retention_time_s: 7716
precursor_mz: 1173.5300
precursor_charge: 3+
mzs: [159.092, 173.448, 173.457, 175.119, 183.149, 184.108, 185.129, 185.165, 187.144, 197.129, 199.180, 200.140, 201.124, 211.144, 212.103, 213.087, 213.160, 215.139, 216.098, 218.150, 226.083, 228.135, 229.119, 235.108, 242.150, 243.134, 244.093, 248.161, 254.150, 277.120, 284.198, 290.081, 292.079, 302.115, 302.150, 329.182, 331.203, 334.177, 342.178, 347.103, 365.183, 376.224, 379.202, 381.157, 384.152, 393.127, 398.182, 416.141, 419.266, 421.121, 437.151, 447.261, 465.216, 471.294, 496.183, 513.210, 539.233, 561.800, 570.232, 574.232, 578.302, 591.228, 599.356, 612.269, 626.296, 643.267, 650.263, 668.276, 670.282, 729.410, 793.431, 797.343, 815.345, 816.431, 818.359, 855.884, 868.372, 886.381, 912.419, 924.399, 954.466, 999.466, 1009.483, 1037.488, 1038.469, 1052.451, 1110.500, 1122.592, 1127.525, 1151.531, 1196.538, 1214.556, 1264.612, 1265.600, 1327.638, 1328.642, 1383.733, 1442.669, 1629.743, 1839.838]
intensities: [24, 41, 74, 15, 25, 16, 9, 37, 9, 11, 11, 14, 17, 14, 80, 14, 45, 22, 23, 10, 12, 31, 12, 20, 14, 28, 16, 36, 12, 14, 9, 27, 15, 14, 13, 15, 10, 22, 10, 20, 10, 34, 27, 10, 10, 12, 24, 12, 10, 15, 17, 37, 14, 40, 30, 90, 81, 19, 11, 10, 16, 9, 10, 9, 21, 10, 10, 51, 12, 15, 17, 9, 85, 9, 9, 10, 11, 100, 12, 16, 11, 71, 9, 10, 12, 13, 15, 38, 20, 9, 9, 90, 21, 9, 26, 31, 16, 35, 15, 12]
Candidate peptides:
  IVYAMC(+57.02)EGLNLNEGDPNWDISQLAFEC(+57.02)MTK (prob. 99%)
Theoretical neutral mass: 3517.5662 Da; Share of listed intensity explained: 70%; Backbone bonds with an ion: 20 of 29; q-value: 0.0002; Protein match: Anaerobic ribonucleoside-triphosphate reductase (nrdD, D5RA83); Stretches of unproven order: I1-V2, C6-G8, N12-D15, P16-W18, T29-K30
Fragment assignments:
immonium W 159.092
int(PN-CO) 184.108
int(LA) 185.129
a2 185.165
int(LN-CO) 200.140
int(IS) 201.124
int(PN) 212.103
int(DP) 213.087
b2 213.160
int(SQ) 216.098
int(NE-H2O) 226.083
int(LN) 228.135
int(DI) 229.119
int(YA) 235.108
int(QL) 242.150
int(NE) 244.093
y2 248.161
int(FE) 277.120
int(C(+57.02)E) 290.081
int(MC(+57.02)) 292.079
int(WD) 302.115
int(ISQ) 329.182
int(VYA) 334.177
int(NLN) 342.178
int(C(+57.02)EG) 347.103
b3 376.224
y3 379.202
int(GDPN) 384.152
int(C(+57.02)MT) 393.127
int(PNW) 398.182
int(NEGD) 416.141
a4 419.266
int(MC(+57.02)E) 421.121
int(FEC(+57.02)) 437.151
b4 447.261
int(VYAM) 465.216
int(DPNW) 513.210
y4 539.233
b5 578.302
int(PNWDI) 626.296
y5-H2O 650.263
y5 668.276
y6 815.345
y7-H2O 868.372
y7 886.381
b8 924.399
y8 999.466
a9 1009.483
b9 1037.488
y9-NH3 1110.500
y9 1127.525
b10 1151.531
y10-H2O 1196.538
y10 1214.556
b11 1264.612
y11 1327.638
y11 M+1 1328.642
y12 1442.669
y15 1839.838

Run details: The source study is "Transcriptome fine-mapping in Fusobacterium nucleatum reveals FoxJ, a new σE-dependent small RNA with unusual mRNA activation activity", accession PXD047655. The sample originates from Fusobacterium nucleatum subsp. nucleatum ATCC 23726. Conditions of this sample: strain: ATCC 23726; material: cells; genome: NZ_CP028109.1. The proteins underwent trypsin digestion. Data were collected with HCD fragmentation on Orbitrap Fusion.